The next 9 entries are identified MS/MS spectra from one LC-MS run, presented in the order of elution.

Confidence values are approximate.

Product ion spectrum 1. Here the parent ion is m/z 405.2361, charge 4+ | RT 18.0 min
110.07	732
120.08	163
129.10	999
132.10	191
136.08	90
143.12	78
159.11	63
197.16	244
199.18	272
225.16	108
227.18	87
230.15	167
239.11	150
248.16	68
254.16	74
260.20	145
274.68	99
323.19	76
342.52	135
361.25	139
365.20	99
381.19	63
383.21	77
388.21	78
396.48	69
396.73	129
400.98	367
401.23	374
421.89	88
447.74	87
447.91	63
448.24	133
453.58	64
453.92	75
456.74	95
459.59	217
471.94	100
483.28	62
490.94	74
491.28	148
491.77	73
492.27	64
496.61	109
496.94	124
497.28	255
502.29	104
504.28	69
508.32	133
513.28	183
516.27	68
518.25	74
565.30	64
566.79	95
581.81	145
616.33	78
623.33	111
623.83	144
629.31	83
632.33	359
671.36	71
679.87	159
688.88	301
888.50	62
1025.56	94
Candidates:
#1 KLLTHHKDHFTKL | confident, 99%
Cleavages seen: 11 of 12
From protein: T-complex protein 1 subunit beta (CCT2, P78371)
Taxon: Homo sapiens
Matched peaks:
* 132.10 = y1+
* 260.20 = y2+
* 361.25 = y3+
* 508.32 = y4+
* 323.19 = y5++
* 888.50 = y7+
* 1025.56 = y8+
* 513.28 = y8++
* 342.52 = y8+++
* 581.81 = y9++
* 388.21 = y9+++
* 632.33 = y10++
* 421.89 = y10+++
* 688.88 = y11++
* 459.59 = y11+++
* 497.28 = y12+++
* 679.87 = b11++
* 453.58 = b11+++
* 504.28 = y8-H2O++
* 623.33 = y10-H2O++
* 225.16 = b2-NH3+
* 671.36 = b11-NH3++
* 400.98 = precursor-NH3++++
* 199.18 = internal LL-CO
* 227.18 = internal LL
* 230.15 = internal TK
* 239.11 = internal TH
* 381.19 = internal HKD
* 518.25 = internal HHKD
* 110.07 = Imm-H
* 120.08 = Imm-F
* 401.23 = precursor-NH3++++ isotope
* 453.92 = b11+++ isotope
* 623.83 = y10-H2O++ isotope

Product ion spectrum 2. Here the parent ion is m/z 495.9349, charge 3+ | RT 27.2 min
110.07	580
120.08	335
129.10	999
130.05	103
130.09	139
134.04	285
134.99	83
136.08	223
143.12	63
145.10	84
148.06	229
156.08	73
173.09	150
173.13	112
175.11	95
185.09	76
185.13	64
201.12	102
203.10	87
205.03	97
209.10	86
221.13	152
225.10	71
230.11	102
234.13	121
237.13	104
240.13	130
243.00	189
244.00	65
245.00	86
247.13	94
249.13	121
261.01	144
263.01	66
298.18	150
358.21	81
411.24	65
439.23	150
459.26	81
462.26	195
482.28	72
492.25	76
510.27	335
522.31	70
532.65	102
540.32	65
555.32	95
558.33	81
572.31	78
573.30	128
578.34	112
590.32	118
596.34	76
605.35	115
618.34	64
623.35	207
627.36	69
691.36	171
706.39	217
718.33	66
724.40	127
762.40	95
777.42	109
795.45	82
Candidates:
#1 TTVHAITATQKTVD | confident, 99%
Cleavages seen: 10 of 13
From protein: Glyceraldehyde-3-phosphate dehydrogenase (GAPDH, P04406)
Taxon: Homo sapiens
Matched peaks:
* 134.04 = y1+
* 462.26 = y4+
* 590.32 = y5+
* 691.36 = y6+
* 762.40 = y7+
* 203.10 = b2+
* 439.23 = b4+
* 510.27 = b5+
* 623.35 = b6+
* 724.40 = b7+
* 795.45 = b8+
* 627.36 = b12++
* 572.31 = y5-H2O+
* 573.30 = y5-NH3+
* 185.09 = b2-H2O+
* 492.25 = b5-H2O+
* 605.35 = b6-H2O+
* 706.39 = b7-H2O+
* 777.42 = b8-H2O+
* 618.34 = b12-H2O++
* 175.11 = a2+
* 411.24 = a4+
* 358.21 = internal TQK
* 110.07 = Imm-H

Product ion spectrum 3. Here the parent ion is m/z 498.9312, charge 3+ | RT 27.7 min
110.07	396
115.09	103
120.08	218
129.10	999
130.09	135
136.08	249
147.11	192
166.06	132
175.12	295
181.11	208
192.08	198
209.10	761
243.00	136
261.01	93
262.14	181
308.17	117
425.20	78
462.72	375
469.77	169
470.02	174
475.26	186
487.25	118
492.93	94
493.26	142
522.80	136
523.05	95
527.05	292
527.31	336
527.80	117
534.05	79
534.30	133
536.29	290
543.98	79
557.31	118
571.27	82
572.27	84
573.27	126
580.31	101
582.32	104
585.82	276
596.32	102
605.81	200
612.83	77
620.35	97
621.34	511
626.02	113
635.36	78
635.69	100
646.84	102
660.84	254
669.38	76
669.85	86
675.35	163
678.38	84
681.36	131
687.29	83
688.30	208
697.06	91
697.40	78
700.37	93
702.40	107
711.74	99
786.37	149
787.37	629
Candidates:
#1 GARSQSARTYLER | fairly confident, 90%
Cleavages seen: 5 of 12
From protein: Proteasome subunit alpha type-1 (PSMA1, P25786)
Taxon: Homo sapiens
Matched peaks:
* 175.12 = y1+
* 580.31 = y4+
* 681.36 = y5+
* 605.81 = y10++
* 596.32 = b11++
* 660.84 = b12++
* 675.35 = y11-NH3++
* 492.93 = precursor-H2O+++
* 493.26 = precursor-NH3+++
* 136.08 = Imm-Y

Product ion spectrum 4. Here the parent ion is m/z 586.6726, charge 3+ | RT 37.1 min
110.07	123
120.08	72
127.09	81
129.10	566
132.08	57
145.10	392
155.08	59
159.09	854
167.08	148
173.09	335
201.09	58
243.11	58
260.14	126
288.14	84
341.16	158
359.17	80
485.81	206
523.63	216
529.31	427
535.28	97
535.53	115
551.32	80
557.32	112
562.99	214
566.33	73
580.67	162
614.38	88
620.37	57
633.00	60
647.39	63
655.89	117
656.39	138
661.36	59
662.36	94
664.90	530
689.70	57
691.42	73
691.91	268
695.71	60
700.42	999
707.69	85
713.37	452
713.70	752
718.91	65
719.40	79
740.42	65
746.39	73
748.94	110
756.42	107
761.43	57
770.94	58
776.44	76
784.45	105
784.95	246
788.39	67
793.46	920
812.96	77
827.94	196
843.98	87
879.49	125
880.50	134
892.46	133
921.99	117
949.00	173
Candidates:
#1 ATWATKELRKLKNQA | confident, 99%
Cleavages seen: 7 of 14
From protein: Importin subunit beta-1 (KPNB1, Q14974)
Taxon: Homo sapiens
Matched peaks:
* 485.81 = y8++
* 614.38 = y10++
* 664.90 = y11++
* 700.42 = y12++
* 793.46 = y13++
* 529.31 = y13+++
* 843.98 = y14++
* 562.99 = y14+++
* 173.09 = b2+
* 359.17 = b3+
* 788.39 = b7+
* 770.94 = b13++
* 201.09 = y2-NH3+
* 655.89 = y11-H2O++
* 656.39 = y11-NH3++
* 691.91 = y12-NH3++
* 784.95 = y13-NH3++
* 155.08 = b2-H2O+
* 341.16 = b3-H2O+
* 145.10 = a2+
* 580.67 = precursor-H2O+++
* 243.11 = internal NQ
* 260.14 = internal TW-CO
* 288.14 = internal TW
* 159.09 = Imm-W

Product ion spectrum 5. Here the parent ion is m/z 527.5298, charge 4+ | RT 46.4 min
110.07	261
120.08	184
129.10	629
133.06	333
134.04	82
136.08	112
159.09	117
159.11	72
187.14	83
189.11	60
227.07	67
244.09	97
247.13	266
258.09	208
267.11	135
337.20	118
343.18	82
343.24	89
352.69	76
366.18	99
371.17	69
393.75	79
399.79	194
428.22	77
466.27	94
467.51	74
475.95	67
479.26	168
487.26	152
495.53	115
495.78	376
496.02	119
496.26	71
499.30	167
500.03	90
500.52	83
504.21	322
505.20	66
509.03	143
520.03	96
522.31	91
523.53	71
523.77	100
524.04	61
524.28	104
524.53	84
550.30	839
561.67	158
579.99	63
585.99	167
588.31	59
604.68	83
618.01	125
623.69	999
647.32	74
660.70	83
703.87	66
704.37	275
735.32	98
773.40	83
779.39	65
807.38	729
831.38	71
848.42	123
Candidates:
#1 SRDKTIIMWKLTRDETN | fairly confident, 90%
Cleavages seen: 7 of 16
From protein: Small ribosomal subunit protein RACK1 (RACK1, P63244)
Taxon: Homo sapiens
Matched peaks:
* 133.06 = y1+
* 735.32 = y6+
* 848.42 = y7+
* 647.32 = y10++
* 703.87 = y11++
* 487.26 = b4+
* 588.31 = b5+
* 831.38 = y7-NH3+
* 159.09 = Imm-W
Probable second peptide in the scan: HEVLAPGCLD, charge 2, m/z 527.26; its peaks: y1+ 134.04, y2+ 247.13, b2+ 267.11, b3+ 366.18, b4+ 479.26, y5+ 504.21, b5+ 550.30, b7+ 704.37, b8+ 807.38

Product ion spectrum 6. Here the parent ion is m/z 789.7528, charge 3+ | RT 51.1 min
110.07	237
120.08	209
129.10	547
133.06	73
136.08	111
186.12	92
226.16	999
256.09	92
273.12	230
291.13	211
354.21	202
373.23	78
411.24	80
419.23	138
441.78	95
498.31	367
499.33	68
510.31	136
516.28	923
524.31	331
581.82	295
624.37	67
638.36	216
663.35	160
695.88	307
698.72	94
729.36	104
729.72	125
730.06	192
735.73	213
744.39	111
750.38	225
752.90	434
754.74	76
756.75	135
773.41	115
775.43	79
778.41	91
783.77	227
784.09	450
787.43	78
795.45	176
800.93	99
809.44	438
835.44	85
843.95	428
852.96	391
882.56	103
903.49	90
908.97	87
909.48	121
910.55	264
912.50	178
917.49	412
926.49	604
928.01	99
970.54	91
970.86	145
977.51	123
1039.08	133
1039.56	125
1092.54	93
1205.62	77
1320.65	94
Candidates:
#1 RIIDKNGIHDLDNISFPKQGS | confident, 99%
Cleavages seen: 12 of 20
From protein: Proteasome subunit beta type-2 (PSMB2, P49721)
Taxon: Homo sapiens
Matched peaks:
* 291.13 = y3+
* 419.23 = y4+
* 516.28 = y5+
* 663.35 = y6+
* 750.38 = y7+
* 977.51 = y9+
* 1092.54 = y10+
* 1205.62 = y11+
* 1320.65 = y12+
* 729.36 = y13++
* 498.31 = b4+
* 910.55 = b8+
* 524.31 = b9++
* 581.82 = b10++
* 638.36 = b11++
* 695.88 = b12++
* 752.90 = b13++
* 809.44 = b14++
* 852.96 = b15++
* 926.49 = b16++
* 273.12 = y3-H2O+
* 744.39 = b13-NH3++
* 800.93 = b14-NH3++
* 843.95 = b15-H2O++
* 917.49 = b16-H2O++
* 882.56 = a8+
* 226.16 = internal PK
* 354.21 = internal PKQ
* 373.23 = internal FPK
* 411.24 = internal PKQG
* 110.07 = Imm-H
* 120.08 = Imm-F

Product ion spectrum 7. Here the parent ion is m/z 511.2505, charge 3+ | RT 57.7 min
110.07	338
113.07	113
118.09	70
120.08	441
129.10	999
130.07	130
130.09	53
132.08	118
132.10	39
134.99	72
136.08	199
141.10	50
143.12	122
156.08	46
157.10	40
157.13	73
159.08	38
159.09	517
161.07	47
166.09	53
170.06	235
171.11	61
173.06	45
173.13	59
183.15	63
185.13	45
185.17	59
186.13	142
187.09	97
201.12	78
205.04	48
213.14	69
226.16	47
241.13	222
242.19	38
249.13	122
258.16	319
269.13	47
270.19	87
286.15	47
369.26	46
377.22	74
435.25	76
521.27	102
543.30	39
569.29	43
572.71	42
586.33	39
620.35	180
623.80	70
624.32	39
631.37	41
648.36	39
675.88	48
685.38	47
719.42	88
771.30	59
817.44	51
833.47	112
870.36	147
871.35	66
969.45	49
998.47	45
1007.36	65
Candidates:
#1 WVGDEGAGHFVKMV | fairly confident, 90%
Cleavages seen: 5 of 13
From protein: 6-phosphogluconate dehydrogenase, decarboxylating (PGD, P52209)
Taxon: Homo sapiens
Matched peaks:
* 118.09 = y1+
* 249.13 = y2+
* 377.22 = y3+
* 817.44 = y7+
* 623.80 = y12++
* 286.15 = b2+
* 258.16 = a2+
* 110.07 = Imm-H
* 120.08 = Imm-F
* 159.09 = Imm-W

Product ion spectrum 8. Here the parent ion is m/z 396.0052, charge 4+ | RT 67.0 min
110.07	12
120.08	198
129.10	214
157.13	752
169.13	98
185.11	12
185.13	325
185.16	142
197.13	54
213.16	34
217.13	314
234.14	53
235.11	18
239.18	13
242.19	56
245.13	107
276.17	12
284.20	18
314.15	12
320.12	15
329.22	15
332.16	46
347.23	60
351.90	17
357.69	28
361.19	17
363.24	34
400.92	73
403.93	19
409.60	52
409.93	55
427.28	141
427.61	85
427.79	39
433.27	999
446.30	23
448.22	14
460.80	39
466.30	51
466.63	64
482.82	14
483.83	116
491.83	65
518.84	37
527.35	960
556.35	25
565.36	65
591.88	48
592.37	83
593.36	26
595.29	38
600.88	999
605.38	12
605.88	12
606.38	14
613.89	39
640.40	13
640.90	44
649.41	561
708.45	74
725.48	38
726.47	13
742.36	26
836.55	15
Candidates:
#1 ALVPFSIKPLLRRA | fairly confident, 90%
Cleavages seen: 6 of 13
From protein: Mitochondrial import receptor subunit TOM34 (TOMM34, Q15785)
Taxon: Homo sapiens
Matched peaks:
* 725.48 = y6+
* 363.24 = y6++
* 483.83 = y8++
* 527.35 = y9++
* 351.90 = y9+++
* 600.88 = y10++
* 400.92 = y10+++
* 649.41 = y11++
* 433.27 = y11+++
* 466.30 = y12+++
* 185.13 = b2+
* 284.20 = b3+
* 708.45 = y6-NH3+
* 836.55 = y7-NH3+
* 518.84 = y9-NH3++
* 591.88 = y10-H2O++
* 592.37 = y10-NH3++
* 640.40 = y11-H2O++
* 640.90 = y11-NH3++
* 157.13 = a2+
* 169.13 = internal VP-CO
* 185.16 = internal LV-CO
* 197.13 = internal VP
* 213.16 = internal LV
* 217.13 = internal PF-CO
* 235.11 = internal FS
* 242.19 = internal IK
* 245.13 = internal PF
* 314.15 = internal PFS-H2O
* 329.22 = internal SIK
* 332.16 = internal PFS
* 120.08 = Imm-F
* 466.63 = y12+++ isotope

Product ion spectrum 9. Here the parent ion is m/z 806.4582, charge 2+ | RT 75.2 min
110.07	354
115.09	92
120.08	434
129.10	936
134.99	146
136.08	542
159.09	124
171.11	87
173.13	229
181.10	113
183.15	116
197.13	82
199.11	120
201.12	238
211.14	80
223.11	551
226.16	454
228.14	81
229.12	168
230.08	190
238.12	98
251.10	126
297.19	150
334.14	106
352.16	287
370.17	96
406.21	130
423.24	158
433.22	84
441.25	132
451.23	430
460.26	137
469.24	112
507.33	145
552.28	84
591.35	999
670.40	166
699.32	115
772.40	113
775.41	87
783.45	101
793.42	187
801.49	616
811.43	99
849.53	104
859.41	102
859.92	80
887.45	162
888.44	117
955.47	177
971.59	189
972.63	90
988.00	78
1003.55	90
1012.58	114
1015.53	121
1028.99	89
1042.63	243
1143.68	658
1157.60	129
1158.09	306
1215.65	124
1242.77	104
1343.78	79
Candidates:
#1 GGGPTVTAGLPLPKAYI | fairly confident, 90%
Cleavages seen: 7 of 16
From protein: C-1-tetrahydrofolate synthase, cytoplasmic (MTHFD1, P11586)
Taxon: Homo sapiens
Matched peaks:
* 591.35 = y5+
* 801.49 = y7+
* 971.59 = y9+
* 1042.63 = y10+
* 1143.68 = y11+
* 1242.77 = y12+
* 1343.78 = y13+
* 370.17 = b5+
* 469.24 = b6+
* 811.43 = b10+
* 352.16 = b5-H2O+
* 451.23 = b6-H2O+
* 552.28 = b7-H2O+
* 793.42 = b10-H2O+
* 1003.55 = b12-H2O+
* 441.25 = a6+
* 297.19 = internal PKA
* 460.26 = internal PKAY
* 507.33 = internal PLPKA
* 670.40 = internal PLPKAY
* 136.08 = Imm-Y

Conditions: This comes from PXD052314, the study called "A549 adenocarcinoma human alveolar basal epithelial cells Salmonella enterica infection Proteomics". Organisms in this study: Escherichia coli and Homo sapiens. The study asks whether proteasome-derived peptides act as antimicrobial defense peptides and how proteasome composition changes during bacterial infection. A549 lung epithelial cells were infected with Salmonella enterica for 1 or 4 hours in triplicate and analysed by whole-cell shotgun proteomics, peptidomics of proteasome-derived peptides (MAPP) and proteasome pull-down proteomics. Take into account that no protease digestion was applied to these peptides. Spectra were acquired by HCD fragmentation; the instrument was Orbitrap Exploris 480.